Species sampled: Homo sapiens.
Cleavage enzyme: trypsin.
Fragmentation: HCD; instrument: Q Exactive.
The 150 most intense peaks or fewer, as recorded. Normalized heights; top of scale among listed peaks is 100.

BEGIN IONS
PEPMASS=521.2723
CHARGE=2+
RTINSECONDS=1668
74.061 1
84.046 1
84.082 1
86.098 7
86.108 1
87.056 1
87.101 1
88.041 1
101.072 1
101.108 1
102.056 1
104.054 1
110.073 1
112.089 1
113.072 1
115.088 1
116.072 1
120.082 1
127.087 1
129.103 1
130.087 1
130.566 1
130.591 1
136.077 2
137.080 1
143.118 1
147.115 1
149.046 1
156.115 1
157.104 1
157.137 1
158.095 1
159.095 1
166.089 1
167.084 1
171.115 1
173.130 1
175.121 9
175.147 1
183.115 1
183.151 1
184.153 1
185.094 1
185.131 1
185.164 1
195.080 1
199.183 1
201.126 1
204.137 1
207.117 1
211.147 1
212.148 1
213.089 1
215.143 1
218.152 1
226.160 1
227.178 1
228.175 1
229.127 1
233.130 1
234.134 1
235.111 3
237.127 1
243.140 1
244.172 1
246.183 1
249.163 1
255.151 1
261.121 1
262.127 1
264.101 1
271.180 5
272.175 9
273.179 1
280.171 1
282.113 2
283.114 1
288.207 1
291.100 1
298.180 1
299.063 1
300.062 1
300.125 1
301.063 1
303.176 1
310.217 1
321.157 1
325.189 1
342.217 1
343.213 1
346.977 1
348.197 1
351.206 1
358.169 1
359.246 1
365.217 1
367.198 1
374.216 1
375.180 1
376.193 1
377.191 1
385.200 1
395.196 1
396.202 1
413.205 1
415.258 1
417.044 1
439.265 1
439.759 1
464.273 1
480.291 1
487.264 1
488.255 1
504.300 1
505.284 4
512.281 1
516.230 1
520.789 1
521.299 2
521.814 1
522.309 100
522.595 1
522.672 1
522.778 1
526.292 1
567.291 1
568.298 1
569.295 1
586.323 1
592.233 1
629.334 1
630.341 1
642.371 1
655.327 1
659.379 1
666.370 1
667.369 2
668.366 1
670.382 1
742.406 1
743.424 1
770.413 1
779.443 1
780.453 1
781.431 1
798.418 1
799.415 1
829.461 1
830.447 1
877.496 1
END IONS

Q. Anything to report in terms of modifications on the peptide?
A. No.

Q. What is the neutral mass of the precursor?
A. 1040.530 Da; that is (m/z − 1.00728) times 2.

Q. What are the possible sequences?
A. DPSLLEDPR
Match probability: 0.99

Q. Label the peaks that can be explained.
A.
- 84.05: immonium E-H2O
- 86.10: immonium L/I
- 87.10: immonium L/I isotope
- 88.04: a1
- 102.06: immonium E
- 112.09: immonium R-NH3
- 158.10: y1-NH3
- 175.12: y1
- 185.09: a2
- 195.08: b2-H2O
- 213.09: b2
- 255.15: y2-NH3
- 272.18: y2
- 273.18: y2 isotope
- 282.11: b3-H2O
- 283.11: b3-H2O isotope
- 298.18: internal-PSL
- 300.13: b3
- 395.20: b4-H2O
- 396.20: b4-H2O isotope
- 413.21: b4
- 526.29: b5
- 629.33: y5
- 630.34: y5 isotope
- 655.33: b6
- 742.41: y6
- 829.46: y7

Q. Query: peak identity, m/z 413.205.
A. The m/z 413.205 peak is b4, meaning the first 4 residues (DPSL), charge 1+.

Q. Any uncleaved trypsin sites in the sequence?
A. There are none.

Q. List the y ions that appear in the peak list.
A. y1, y2, y5, y6 and y7.

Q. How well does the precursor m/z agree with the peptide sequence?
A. The m/z should be 521.2642 in theory, so the error is +15.5 ppm.